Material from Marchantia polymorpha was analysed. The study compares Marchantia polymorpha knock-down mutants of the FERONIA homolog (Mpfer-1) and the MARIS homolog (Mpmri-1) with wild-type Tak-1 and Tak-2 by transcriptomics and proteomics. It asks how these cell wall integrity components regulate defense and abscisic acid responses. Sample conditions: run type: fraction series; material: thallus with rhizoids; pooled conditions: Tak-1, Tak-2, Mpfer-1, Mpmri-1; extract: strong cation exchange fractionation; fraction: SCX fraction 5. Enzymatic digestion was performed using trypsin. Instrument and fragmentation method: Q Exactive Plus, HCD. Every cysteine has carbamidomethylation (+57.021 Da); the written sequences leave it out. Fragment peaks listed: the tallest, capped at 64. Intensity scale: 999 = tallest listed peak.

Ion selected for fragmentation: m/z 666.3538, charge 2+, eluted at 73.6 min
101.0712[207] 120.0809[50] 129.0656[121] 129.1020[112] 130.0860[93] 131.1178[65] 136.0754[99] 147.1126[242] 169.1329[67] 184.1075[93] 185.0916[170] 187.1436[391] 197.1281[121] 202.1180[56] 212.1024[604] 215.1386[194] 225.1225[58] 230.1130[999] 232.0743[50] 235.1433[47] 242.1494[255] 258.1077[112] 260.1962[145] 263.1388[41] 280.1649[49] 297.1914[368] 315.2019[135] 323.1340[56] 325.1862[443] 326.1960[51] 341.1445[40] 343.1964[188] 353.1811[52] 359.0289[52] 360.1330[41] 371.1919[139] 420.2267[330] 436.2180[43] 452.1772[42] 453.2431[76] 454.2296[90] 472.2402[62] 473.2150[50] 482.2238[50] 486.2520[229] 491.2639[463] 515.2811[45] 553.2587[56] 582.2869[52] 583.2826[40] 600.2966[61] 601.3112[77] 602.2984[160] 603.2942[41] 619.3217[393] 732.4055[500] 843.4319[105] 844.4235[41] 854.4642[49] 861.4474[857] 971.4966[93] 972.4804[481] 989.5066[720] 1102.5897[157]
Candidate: GATLQEIQACLK, firm, 99%
Mods: only the fixed ones | Molecular formula: C56H98N16O19S | Monoisotopic mass: 1330.6915 Da | Explained intensity: 85% | Backbone bonds with an ion: 10 of 11 | Order not fixed by the main ion series: G1-A2
Assigned peaks:
147.1126 → y1 +K
260.1962 → y2 +L
420.2267 → y3 +C
491.2639 → y4 +A
619.3217 → y5 +Q
732.4055 → y6 +I
861.4474 → y7 +E
989.5066 → y8 +Q
1102.5897 → y9 +L
129.0656 → b2 +GA
230.1130 → b3 +T
343.1964 → b4 +L
600.2966 → b6 +QE
129.1020 → y1-H2O
130.0860 → y1-NH3
602.2984 → y5-NH3
843.4319 → y7-H2O
844.4235 → y7-NH3
971.4966 → y8-H2O
972.4804 → y8-NH3
486.2520 → y8-H2O++
212.1024 → b3-H2O
325.1862 → b4-H2O
453.2431 → b5-H2O
454.2296 → b5-NH3
582.2869 → b6-H2O
101.0712 → a2
202.1180 → a3
315.2019 → a4
187.1436 → int(TL-CO)
197.1281 → int(TL-H2O)
215.1386 → int(TL)
232.0743 → int(AC)
242.1494 → int(LQ)
258.1077 → int(QE)
353.1811 → int(LQE-H2O)
360.1330 → int(QAC)
371.1919 → int(LQE)
472.2402 → int(TLQE)
473.2150 → int(IQAC)